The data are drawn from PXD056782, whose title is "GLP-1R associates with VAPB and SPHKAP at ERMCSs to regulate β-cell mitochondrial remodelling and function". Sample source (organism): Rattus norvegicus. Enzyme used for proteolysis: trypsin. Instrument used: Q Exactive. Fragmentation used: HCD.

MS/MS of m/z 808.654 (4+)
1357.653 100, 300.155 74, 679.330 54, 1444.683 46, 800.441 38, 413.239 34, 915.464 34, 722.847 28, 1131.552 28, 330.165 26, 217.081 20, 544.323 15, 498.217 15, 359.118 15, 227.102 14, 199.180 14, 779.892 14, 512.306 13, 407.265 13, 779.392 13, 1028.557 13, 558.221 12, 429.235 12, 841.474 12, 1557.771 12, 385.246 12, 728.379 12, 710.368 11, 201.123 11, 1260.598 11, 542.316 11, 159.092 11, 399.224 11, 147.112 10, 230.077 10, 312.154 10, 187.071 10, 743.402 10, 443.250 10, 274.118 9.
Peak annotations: 147.112: y1, 407.265: y3, 544.323: y4, 800.441: y7, 915.464: y8, 1028.557: y9, 1131.552: y10, 1260.598: y11, 1357.653: y12, 679.330: y12^2, 1444.683: y13, 722.847: y13^2, 1557.771: y14, 779.392: y14^2, 187.071: b2, 300.155: b3, 413.239: b4, 512.306: b5, 728.379: b7, 710.368: b7-H2O, 385.246: a4, 201.123: internal LS, 217.081: internal SE, 227.102: internal PE, 230.077: internal DN, 312.154: internal SEL-H2O, 330.165: internal SEL, 359.118: internal DNE, 429.235: internal IVSE, 443.250: internal SELL, 558.221: internal PECLD, 779.892: y14^2 isotope
Top hit: ADIIVSELLGSFADNELSPECLDGAQHFLK - high
Formula: C143H223N35O48S
Theoretical neutral mass: 3230.5805 Da
Backbone bonds with an ion: 16 of 29
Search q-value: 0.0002
Order not fixed by the main ion series: A1-D2, S6-E7, L8-E16, G24-Q26, F28-L29